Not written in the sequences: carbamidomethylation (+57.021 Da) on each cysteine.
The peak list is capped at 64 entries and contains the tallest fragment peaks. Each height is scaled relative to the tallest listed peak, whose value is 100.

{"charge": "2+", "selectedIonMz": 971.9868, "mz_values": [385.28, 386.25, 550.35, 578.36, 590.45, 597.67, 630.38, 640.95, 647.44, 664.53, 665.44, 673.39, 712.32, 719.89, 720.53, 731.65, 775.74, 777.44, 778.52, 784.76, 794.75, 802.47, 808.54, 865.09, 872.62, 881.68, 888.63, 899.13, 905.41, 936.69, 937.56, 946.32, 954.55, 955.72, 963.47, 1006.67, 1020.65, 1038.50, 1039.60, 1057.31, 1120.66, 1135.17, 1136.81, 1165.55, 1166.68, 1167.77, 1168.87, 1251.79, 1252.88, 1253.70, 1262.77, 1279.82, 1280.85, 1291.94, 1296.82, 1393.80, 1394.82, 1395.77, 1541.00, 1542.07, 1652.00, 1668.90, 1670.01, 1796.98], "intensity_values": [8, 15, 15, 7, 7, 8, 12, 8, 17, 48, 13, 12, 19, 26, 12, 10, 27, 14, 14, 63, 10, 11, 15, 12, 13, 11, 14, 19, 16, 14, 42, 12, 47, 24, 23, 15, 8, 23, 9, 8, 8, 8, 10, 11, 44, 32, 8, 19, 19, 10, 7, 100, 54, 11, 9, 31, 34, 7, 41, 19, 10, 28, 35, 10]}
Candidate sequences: {"LFDEFRETQINFQQK": 0.99}
Modified residues: none | Theoretical neutral mass: 1941.9585 Da | Explained intensity: 70% | Bonds covered: 12 of 14 | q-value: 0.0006 | Protein match: UPF0342 protein NWMN_1737 (NWMN_1737, A6QI27) | Protein positions: 41-55 | Taxon: Staphylococcus aureus | Residues the ladder does not order: L1-D3
Explained peaks: 385.28 (y3-H2O), 386.25 (y3-NH3), 550.35 (y4), 647.44 (y5-NH3), 664.53 (y5), 665.44 (y5 isotope), 719.89 (y11^2), 775.74 (y12-H2O^2), 777.44 (y6), 784.76 (y12^2), 808.54 (b6), 888.63 (y7-NH3), 899.13 (b14^2), 905.41 (y7), 937.56 (b7), 1006.67 (y8), 1020.65 (b8-H2O), 1038.50 (b8), 1039.60 (b8 isotope), 1166.68 (b9), 1167.77 (b9 isotope), 1251.79 (a10), 1262.77 (b10-NH3), 1279.82 (b10), 1280.85 (b10 isotope), 1291.94 (y10), 1393.80 (b11), 1394.82 (b11 isotope), 1541.00 (b12), 1542.07 (b12 isotope), 1652.00 (b13-NH3), 1668.90 (b13), 1670.01 (b13 isotope), 1796.98 (b14)

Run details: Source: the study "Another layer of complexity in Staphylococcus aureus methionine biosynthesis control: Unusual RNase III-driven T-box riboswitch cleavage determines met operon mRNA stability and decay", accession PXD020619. The origin of the sample is Staphylococcus aureus subsp. aureus str. Newman. Enzyme: trypsin. Fragment masses are of low resolution, good to about 0.5 m/z.